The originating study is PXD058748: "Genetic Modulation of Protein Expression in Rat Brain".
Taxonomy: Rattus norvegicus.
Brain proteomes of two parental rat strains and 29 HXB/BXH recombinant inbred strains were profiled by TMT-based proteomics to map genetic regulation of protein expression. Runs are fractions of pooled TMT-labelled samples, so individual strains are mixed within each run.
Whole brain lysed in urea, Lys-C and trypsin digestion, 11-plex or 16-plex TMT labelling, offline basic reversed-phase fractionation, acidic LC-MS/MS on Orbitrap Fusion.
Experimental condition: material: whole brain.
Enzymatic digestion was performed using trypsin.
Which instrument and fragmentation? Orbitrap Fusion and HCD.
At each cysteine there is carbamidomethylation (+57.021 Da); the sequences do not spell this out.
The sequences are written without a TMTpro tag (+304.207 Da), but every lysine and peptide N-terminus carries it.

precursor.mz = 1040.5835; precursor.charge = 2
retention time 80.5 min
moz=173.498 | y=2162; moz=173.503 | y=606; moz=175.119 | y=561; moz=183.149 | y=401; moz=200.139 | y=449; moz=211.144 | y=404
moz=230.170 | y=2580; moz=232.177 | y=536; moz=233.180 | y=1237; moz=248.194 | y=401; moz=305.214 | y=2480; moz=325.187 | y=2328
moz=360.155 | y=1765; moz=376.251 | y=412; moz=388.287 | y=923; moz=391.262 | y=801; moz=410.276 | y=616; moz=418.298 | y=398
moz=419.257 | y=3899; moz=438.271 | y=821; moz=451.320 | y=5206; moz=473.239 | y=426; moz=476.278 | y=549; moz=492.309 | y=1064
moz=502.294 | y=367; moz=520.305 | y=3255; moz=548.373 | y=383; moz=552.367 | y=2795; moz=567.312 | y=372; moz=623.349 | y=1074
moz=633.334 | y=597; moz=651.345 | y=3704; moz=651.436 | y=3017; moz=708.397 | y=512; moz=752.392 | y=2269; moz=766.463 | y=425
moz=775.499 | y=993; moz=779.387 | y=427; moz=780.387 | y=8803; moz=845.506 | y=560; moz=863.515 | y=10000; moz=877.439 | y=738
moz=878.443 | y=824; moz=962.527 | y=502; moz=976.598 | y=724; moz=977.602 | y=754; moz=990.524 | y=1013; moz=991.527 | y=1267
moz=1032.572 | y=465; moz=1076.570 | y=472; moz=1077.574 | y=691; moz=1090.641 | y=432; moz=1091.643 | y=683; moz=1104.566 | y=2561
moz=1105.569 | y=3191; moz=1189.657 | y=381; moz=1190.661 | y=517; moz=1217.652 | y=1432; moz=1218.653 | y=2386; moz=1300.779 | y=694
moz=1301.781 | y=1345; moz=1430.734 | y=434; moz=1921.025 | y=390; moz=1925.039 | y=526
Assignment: NTMEPLNIPDVTK (prob. 0.99)
Modified residues: only the fixed ones | Theoretical neutral mass: 2079.1531 Da | Mass error: -0.3 ppm | Cleavages seen: 12 of 12 | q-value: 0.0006 | Protein match: cGMP-specific 3',5'-cyclic phosphodiesterase (Pde5a, O54735) | Neutral mass: 2079.152 Da
Annotated peaks:
y5 863.515
b4 780.387
y1 451.320
b1 419.257
b3 651.345
b2 520.305
b7 13C 1105.569
y3 651.436
y2 552.367
b7 1104.566
intact tag 305.214
int(PLN) 325.187
a4 752.392
b8 1217.652
b6 13C 991.527
a3 623.349
a2 492.309
b6 990.524
b5 13C 878.443
int(PLNI) 438.271
a1 391.262
y6 13C 977.602
b5 877.439
y6 976.598
y9 1300.779
b3-H2O 633.334
y5-H2O 845.506
a8 13C 1190.661
a6 962.527
a7 1076.570
y7 1090.641
y4 766.463
int(PL) 211.144
int(PL-CO) 183.149
a8 1189.657
b2-H2O 502.294